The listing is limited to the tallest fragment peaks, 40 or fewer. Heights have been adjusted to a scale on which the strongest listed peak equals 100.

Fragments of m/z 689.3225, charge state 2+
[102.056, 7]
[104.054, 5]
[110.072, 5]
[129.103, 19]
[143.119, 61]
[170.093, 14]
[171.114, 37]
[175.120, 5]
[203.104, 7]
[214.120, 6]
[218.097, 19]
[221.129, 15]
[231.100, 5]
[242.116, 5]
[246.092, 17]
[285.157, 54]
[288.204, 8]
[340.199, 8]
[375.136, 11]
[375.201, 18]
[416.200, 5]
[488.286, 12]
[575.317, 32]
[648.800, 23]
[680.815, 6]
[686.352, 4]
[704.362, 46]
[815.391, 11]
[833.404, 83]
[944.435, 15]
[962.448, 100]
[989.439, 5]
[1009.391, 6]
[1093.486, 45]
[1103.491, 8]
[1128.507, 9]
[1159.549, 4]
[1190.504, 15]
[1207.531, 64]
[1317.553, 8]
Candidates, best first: {"AVNMEEESLRAE": 0.99}
PTMs: none
Molecular formula: C55H92N16O23S
Monoisotopic mass: 1376.6242 Da
Precursor error: +4.5 ppm
Intensity explained: 82%
Bonds covered: 9 of 11
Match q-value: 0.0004
Protein match: Putative heme d1 biosynthesis radical SAM protein NirJ2 (SAMN02745219_03071, A0A1M6L7A9)
Protein positions: 181-192
Neutral mass: 1376.630 Da
Peptide ends: one end was not made by the enzyme
Order not fixed by the main ion series: A1-V2, A11-E12
Interpreted peaks: Imm-E 102.06; Imm-M 104.05; a2 143.12; b2 171.11; int VN 214.12; int NM-CO 218.10; int NM 246.09; b3 285.16; int NME 375.14; y3 375.20; b4 416.20; y4 488.29; y5 575.32; parent-NH3 2+ 680.82; y6-H2O 686.35; y6 704.36; y7-H2O 815.39; y7 833.40; y8-H2O 944.44; y8 962.45; y9 1093.49; b10 1159.55; y10-NH3 1190.50; y10 1207.53

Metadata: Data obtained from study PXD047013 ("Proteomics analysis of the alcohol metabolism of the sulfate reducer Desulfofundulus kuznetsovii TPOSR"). Sample species: Desulfofundulus sp. TPOSR. The digestion used trypsin. Precursors were fragmented using HCD; instrument: Orbitrap Exploris 480.